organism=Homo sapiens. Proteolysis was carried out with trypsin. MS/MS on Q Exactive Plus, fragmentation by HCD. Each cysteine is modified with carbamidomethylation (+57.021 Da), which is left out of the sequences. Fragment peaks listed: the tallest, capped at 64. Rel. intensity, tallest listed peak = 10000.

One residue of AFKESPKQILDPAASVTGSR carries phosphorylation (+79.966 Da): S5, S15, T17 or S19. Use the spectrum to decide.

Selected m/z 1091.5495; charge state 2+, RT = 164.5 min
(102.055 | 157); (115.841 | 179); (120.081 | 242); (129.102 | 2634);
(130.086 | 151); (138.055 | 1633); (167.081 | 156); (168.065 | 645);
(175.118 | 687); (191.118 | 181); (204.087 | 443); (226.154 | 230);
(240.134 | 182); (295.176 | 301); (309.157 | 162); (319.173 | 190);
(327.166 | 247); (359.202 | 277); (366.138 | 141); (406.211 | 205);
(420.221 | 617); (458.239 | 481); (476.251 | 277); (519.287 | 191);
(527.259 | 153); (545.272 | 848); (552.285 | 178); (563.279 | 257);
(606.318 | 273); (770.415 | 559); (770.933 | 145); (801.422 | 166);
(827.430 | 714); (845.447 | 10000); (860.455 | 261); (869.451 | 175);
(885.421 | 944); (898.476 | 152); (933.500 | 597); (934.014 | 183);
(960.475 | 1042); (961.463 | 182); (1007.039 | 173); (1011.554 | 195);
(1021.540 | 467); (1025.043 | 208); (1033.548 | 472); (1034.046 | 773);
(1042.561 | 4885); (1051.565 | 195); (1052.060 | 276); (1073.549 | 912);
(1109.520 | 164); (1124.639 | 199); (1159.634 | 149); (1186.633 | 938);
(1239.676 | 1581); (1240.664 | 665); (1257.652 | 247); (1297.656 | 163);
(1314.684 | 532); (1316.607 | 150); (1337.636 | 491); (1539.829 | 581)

Site = S5; peptide = AFKES[Phospho]PKQILDPAASVTGSR. What is seen for y9 at 845.447, y10 at 960.475 and y12 at 1186.633 fits S5 and does not fit S15. Supporting ion data: y9 at 845.447, y10 at 960.475 and y12 at 1186.633. Fit: S5, not T17. Looking at y9 at 845.447, y10 at 960.475 and y12 at 1186.633, the match is with S5, not with S19.

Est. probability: 99%
Peak identities: 175.12 is y1, 319.17 is y3, 420.22 is y4, 519.29 is y5, 606.32 is y6, 845.45 is y9, 960.48 is y10, 1073.55 is y11, 1186.63 is y12, 1314.68 is y13, 1539.83 is y15, 770.42 is y15 2+, 476.25 is b4, 1109.52 is b9, 1337.64 is b11, 827.43 is y9-H2O, 1297.66 is y13-NH3, 869.45 is y17-H3PO4 2+, 933.50 is y18-H3PO4 2+, 1007.04 is y19-H3PO4 2+, 458.24 is b4-H2O, 545.27 is b5-H3PO4, 898.48 is b8-H3PO4, 1011.55 is b9-H3PO4, 1124.64 is b10-H3PO4, 1239.68 is b11-H3PO4, 191.12 is a2, 1042.56 is precursor-H3PO4 2+, 226.15 is int(PK), 240.13 is int(PAA), 327.17 is int(PAAS), 102.06 is imm(E), 120.08 is imm(F)